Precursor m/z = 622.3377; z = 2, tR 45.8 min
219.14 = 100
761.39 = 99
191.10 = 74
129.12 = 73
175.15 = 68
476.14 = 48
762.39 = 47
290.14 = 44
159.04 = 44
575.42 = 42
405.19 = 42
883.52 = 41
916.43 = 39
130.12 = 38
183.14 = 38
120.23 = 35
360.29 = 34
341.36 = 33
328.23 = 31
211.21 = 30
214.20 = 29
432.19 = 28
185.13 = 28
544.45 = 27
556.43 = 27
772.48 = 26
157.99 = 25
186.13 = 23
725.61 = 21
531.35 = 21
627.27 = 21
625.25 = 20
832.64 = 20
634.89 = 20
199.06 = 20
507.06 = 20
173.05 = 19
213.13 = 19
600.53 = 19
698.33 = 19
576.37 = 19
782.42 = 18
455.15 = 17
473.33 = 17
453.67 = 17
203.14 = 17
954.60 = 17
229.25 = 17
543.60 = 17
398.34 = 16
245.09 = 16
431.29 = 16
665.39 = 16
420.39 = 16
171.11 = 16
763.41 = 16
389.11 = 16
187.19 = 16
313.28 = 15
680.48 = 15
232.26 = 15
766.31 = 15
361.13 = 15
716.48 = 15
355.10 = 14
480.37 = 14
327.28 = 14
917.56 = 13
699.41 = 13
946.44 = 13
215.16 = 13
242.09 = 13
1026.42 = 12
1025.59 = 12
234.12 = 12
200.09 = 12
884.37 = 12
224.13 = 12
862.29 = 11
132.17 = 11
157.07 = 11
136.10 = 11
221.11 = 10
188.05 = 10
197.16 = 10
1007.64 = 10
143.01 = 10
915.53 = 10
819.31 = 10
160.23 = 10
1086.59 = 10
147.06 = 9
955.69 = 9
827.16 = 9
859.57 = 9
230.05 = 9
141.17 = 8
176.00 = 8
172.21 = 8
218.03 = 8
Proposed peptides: {"FAAATGKGPDPIV": 0.99}
Modified residues: none | Calculated mass: 1242.6608 Da | Share of listed intensity explained: 19% | Backbone bonds with an ion: 5 of 12 | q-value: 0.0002 | Source protein: Superoxide dismutase (MSMEG_6636, A0R6Q7) | Residues: 194-206 | Protein's organism: Mycolicibacterium smegmatis | Residues whose order the peaks leave open: F1-A2, G6-D10, P11-V13
Fragment annotation:
mz,ion
191.10,a2
213.13,y2-H2O
219.14,b2
290.14,b3
328.23,y3
782.42,y8
883.52,y9
884.37,y9 isotope
916.43,b10
917.56,b10 isotope
954.60,y10
955.69,y10 isotope
1025.59,y11

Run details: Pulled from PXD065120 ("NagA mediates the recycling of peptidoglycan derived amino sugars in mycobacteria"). Species sampled: Mycolicibacterium smegmatis. Recorded for this sample: material: whole cells; medium: Middlebrook 7H9; time: mid-exponential phase (OD600 0.8); genotype: nagA deletion mutant. The protease used was trypsin. Analysis was carried out on Orbitrap Fusion. Fragment tolerance: 0.5 m/z.